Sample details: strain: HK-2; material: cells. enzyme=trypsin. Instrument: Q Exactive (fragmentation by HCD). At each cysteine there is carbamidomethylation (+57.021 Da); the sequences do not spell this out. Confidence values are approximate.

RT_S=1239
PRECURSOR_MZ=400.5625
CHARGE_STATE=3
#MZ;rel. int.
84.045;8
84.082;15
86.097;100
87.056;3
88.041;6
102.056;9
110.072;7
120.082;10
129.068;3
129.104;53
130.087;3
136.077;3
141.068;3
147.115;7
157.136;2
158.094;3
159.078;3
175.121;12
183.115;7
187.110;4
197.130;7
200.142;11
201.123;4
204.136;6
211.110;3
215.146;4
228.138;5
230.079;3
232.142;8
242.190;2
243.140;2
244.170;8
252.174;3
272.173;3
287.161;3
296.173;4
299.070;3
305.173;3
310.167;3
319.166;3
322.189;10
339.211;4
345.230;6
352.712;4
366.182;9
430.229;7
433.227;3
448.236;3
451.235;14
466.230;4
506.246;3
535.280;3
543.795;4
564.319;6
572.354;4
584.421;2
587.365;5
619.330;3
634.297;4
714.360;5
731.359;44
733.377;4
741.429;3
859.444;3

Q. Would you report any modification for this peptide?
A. None.

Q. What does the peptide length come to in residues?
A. It has 10 residues.

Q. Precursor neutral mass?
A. Using (m/z − 1.00728) × 3, the mass is 1198.666 Da.

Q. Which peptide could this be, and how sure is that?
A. LNLKPGECLR
Posterior probability: 99%

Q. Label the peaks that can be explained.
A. immonium L/I = 86.097, y6 = 731.359, immonium K-NH3 = 84.082, y1 = 175.121, a2 = 200.142, immonium E = 102.056, y6++ = 366.182, immonium E-H2O = 84.045, y7++ = 430.229, b2 = 228.138, y5 = 634.297, y9++ = 543.795, y3 = 448.236, b2-NH3 = 211.110, y7 = 859.444, immonium N = 87.056, y9-NH3++ = 535.280, y1-NH3 = 158.094, internal LK = 242.190

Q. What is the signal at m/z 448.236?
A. The peak at m/z 448.236 is y3: the last 3 residues (CLR), charge 1+.